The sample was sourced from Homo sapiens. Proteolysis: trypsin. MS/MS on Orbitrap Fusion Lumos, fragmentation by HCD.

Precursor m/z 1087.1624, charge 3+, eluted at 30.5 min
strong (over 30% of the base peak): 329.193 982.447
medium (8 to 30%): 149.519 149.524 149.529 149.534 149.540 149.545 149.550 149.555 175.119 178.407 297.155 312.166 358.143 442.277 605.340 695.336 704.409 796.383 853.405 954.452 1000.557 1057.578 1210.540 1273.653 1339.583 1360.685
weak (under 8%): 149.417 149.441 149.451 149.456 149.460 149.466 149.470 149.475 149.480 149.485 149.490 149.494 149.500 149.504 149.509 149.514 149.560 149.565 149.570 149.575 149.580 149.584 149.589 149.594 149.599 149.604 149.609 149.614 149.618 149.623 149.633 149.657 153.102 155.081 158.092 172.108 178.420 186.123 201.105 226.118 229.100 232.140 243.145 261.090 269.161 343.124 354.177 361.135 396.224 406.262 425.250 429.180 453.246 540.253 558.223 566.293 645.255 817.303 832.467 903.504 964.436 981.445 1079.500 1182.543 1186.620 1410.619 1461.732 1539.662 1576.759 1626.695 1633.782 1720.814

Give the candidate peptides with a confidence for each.
(+304.21)-TC(+57.02)ETGEPMEAESGDTSSEGPAQVYLPGR
Confidence in the match: 99%

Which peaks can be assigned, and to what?
int. GP: 155.081
y1-17: 158.092
y1: 175.119
int. PM-28: 201.105
int. GPA: 226.118
int. PM: 229.100
y2: 232.140
int. ME: 261.090
int. PAQ: 297.155
y3-17: 312.166
y3: 329.193
int. GPAQ: 354.177
int. EPM: 358.143
int. SGDT: 361.135
int. PAQV: 396.224
b1: 406.262
y4-17: 425.250
int. PMEA: 429.180
y4: 442.277
int. PMEAE: 558.223
b2: 566.293
y5: 605.340
int. PMEAES: 645.255
b3: 695.336
y6: 704.409
b4: 796.383
y7: 832.467
b5: 853.405
y8: 903.504
a6: 954.452
b6-18: 964.436
b6: 982.447
y9: 1000.557
y10: 1057.578
b7: 1079.500
a8: 1182.543
y11: 1186.620
b8: 1210.540
y12: 1273.653
b9: 1339.583
y13: 1360.685
b10: 1410.619
y14: 1461.732
b11: 1539.662
y15: 1576.759
b12: 1626.695
y16: 1633.782
y17: 1720.814